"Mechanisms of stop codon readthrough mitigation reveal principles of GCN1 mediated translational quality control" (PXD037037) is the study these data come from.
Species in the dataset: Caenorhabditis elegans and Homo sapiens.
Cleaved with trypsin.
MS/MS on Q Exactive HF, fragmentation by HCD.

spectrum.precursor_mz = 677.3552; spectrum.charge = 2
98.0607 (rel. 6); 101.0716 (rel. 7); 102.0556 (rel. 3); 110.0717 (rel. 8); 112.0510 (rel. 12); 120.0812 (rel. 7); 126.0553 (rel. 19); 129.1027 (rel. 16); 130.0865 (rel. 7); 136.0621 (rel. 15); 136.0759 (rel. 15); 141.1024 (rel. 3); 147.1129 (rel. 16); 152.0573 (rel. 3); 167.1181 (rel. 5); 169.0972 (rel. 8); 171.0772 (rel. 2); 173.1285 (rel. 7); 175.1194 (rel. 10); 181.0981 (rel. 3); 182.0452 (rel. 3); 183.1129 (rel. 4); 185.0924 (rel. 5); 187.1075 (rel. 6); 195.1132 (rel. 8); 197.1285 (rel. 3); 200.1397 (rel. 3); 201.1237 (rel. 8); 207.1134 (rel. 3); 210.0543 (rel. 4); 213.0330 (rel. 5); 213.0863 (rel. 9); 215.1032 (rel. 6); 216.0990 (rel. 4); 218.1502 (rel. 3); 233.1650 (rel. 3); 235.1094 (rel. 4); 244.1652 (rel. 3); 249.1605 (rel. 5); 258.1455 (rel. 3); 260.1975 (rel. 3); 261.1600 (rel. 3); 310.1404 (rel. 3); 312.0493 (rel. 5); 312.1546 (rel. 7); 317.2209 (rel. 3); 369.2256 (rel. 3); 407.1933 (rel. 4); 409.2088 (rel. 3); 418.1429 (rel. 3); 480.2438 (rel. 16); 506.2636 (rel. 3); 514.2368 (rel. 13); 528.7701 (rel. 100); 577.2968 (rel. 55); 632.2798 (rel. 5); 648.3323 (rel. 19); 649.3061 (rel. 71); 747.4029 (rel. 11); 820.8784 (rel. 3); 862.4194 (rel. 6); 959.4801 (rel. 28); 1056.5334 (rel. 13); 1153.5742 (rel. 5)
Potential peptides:
- VTPPPDVPSTSTR [99%]
PTMs: none
Formula: C58H96N16O21
Bonds covered: 7 of 12
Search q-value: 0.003
Organism: Caenorhabditis elegans
Observed mass: 1352.696 Da
Residues the ladder does not order: V1-T2, P8-T12
Fragment ions: 167.1181 [int. PP-CO] | 173.1285 [a2+] | 175.1194 [y1+] | 183.1129 [b2-H2O+] | 185.0924 [int. PS] | 187.1075 [int. DV-CO] | 195.1132 [int. PP] | 197.1285 [int. VP] | 201.1237 [b2+] | 213.0863 [int. PD] | 215.1032 [int. DV] | 310.1404 [int. PPD] | 312.1546 [int. PDV] | 407.1933 [int. PPPD] | 409.2088 [int. PPDV] | 480.2438 [y9++] | 506.2636 [int. PPPDV] | 528.7701 [y10++] | 577.2968 [y11++] | 648.3323 [y6+] | 747.4029 [y7+] | 862.4194 [y8+] | 959.4801 [y9+] | 1056.5334 [y10+]